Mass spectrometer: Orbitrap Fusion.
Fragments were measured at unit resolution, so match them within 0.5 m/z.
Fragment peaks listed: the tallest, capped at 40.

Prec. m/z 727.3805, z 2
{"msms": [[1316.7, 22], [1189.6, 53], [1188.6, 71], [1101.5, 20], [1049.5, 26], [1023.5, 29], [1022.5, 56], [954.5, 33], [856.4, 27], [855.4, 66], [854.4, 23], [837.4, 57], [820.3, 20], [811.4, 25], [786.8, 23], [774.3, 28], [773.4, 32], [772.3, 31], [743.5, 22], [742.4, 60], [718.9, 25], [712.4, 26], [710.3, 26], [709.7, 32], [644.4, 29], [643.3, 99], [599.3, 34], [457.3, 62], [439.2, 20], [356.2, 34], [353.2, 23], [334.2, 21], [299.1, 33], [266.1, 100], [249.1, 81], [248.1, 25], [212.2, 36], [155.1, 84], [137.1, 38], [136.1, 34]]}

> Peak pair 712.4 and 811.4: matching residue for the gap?
The gap comes to 99.0. The residue that fits is valine (V), residue mass 99.1.

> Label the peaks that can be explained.
155.1: y1; 212.2: y2; 299.1: y3; 356.2: y4; 457.3: y5; 643.3: y7; 742.4: y8; 855.4: y9; 954.5: y10; 1101.5: y11; 1188.6: y12; 1316.7: y13; 266.1: b2; 353.2: b3; 599.3: b5; 712.4: b6; 811.4: b7; 137.1: y1-H2O; 439.2: y5-H2O; 248.1: b2-H2O; 249.1: b2-NH3; 644.4: y7 isotope; 743.5: y8 isotope; 856.4: y9 isotope; 1189.6: y12 isotope

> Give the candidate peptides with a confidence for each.
HQSFVLVGETGSGK[+8.0142] - confident, 99%

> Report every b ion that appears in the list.
b2, b3, b5, b6 and b7.